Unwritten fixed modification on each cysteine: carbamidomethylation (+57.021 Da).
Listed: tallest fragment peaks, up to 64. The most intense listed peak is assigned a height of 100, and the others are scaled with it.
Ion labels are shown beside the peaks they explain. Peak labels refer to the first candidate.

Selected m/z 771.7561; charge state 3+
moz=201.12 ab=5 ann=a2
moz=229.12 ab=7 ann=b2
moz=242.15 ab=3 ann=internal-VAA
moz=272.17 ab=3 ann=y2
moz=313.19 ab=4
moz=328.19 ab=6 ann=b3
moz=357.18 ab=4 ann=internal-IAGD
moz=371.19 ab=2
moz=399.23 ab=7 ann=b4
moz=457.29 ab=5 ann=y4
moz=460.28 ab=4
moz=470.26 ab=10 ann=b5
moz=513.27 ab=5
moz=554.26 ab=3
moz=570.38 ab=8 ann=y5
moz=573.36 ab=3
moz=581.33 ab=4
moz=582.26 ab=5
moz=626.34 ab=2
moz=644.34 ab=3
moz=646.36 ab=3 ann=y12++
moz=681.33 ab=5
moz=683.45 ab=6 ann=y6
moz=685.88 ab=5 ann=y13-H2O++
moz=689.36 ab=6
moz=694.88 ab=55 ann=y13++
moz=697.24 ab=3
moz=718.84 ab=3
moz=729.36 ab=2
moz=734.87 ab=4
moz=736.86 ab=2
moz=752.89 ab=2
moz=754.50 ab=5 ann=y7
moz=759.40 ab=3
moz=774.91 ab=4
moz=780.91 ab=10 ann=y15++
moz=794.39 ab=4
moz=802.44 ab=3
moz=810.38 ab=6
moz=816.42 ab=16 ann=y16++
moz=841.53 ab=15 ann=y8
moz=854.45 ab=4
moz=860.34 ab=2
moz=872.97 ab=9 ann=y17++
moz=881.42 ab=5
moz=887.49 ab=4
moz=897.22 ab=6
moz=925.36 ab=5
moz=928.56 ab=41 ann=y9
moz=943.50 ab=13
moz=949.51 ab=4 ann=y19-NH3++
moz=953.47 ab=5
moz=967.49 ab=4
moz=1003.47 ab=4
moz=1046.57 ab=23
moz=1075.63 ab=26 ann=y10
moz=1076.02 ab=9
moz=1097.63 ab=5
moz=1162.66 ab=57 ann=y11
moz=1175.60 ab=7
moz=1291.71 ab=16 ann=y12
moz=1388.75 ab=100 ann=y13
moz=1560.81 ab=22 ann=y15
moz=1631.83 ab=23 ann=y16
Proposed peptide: DLVAAVIAGDPESFSSAILGKPR
Match confidence: 99%
Precursor error: +3.8 ppm
Intensity explained: 72%
Measured neutral mass: 2312.246 Da

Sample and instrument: The study covers Homo sapiens and Toxoplasma gondii RH. Sample conditions: strain: RH AP2XII-1 mAID / AP2XI-2 mAID; material: infected human foreskin fibroblast cells; genotype: AP2XII-1 and AP2XI-2 conditional double knockdown (auxin-inducible degron); treatment: indole-3-acetic acid (AP2 depletion); time: 48 h; medium: DMEM with 10% fetal bovine serum. Proteins were proteolysed with trypsin. The instrument was Q Exactive HF.